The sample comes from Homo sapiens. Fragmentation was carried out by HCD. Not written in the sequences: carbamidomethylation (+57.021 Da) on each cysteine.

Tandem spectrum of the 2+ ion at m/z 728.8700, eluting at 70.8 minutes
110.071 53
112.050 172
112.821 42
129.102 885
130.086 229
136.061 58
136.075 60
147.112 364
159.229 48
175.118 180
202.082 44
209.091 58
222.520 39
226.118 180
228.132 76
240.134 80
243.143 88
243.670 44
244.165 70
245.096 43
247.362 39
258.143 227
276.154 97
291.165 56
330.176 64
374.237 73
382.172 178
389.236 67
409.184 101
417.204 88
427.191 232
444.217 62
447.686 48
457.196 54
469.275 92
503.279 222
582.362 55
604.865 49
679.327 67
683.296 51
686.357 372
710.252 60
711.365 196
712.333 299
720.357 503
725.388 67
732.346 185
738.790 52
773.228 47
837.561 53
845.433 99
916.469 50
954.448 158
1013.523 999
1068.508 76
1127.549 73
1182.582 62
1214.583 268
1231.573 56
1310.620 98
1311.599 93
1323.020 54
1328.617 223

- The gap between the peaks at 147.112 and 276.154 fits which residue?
  The gap comes to 129.042. The residue that fits is glutamate (E), residue mass 129.043.

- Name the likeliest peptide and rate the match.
  1) KNSNPALNDNLEK, probability 0.99

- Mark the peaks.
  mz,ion
129.10,y1-H2O
130.09,y1-NH3
147.11,y1
202.08,int(NS)
226.12,b2-NH3
228.13,int(LN)
243.14,b2
258.14,y2-H2O
276.15,y2
330.18,b3
389.24,y3
427.19,b4-NH3
444.22,b4
503.28,y4
720.36,prec-NH3 2+
725.39,b7
732.35,y6
845.43,y7
916.47,y8
954.45,b9
1013.52,y9
1068.51,b10
1127.55,y10
1214.58,y11
1310.62,b12
1311.60,y12-NH3
1328.62,y12

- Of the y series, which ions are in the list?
  y1, y2, y3, y4, y6, y7, y8, y9, y10, y11 and y12.

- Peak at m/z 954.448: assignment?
  mz=954.448; ion=b9; description=the first 9 residues (KNSNPALND), charge 1+

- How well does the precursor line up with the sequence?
  Theoretical m/z = 728.8732, thus error = -4.3 ppm.

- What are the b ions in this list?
  b2, b3, b4, b7, b9, b10 and b12.